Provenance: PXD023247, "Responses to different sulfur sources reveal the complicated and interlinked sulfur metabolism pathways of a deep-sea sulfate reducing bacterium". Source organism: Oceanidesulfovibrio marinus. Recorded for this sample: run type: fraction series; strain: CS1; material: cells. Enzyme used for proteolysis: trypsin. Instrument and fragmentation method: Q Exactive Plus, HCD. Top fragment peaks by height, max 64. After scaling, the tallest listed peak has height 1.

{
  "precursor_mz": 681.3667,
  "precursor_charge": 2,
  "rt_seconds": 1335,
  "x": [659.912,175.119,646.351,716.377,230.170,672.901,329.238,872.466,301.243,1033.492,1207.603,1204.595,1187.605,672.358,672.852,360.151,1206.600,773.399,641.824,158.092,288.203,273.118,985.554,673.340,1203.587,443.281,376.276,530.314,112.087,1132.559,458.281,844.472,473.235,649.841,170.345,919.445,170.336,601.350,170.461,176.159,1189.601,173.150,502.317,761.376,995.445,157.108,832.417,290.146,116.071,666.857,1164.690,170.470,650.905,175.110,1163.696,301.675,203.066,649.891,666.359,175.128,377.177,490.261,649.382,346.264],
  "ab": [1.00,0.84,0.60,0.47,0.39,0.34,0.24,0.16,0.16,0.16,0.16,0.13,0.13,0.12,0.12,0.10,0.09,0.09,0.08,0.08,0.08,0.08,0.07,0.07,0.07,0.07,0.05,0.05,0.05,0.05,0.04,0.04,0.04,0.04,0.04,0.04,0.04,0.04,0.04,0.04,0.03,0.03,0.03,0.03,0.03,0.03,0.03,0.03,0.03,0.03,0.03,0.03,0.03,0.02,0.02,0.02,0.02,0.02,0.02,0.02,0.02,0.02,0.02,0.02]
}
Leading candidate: (tmt)-VNSADGVLSDR 99%
Precursor error: +2.9 ppm
Bond coverage: 10 of 10
Source protein: AraC family transcriptional regulator (DQK91_18670, A0A6P1ZDI3)
Residues: 22-32
Stretches of unproven order: none
Peak identities: 112.09 imm(R-NH3), 157.11 y1-H2O, 158.09 y1-NH3, 175.12 y1, 203.07 int SD, 230.17 cleaved tag, 273.12 y2-NH3, 290.15 y2, 301.24 a1, 329.24 b1, 360.15 y3-NH3, 377.18 y3, 443.28 b2, 473.24 y4-NH3, 490.26 y4, 502.32 a3, 530.31 b3, 601.35 b4, 646.35 y6, 672.36 precursor-H2O²⁺, 672.85 precursor-NH3²⁺, 716.38 b5, 761.38 y7, 773.40 b6, 832.42 y8, 844.47 a7, 872.47 b7, 919.45 y9, 985.55 b8, 1033.49 y10, 1187.61 b10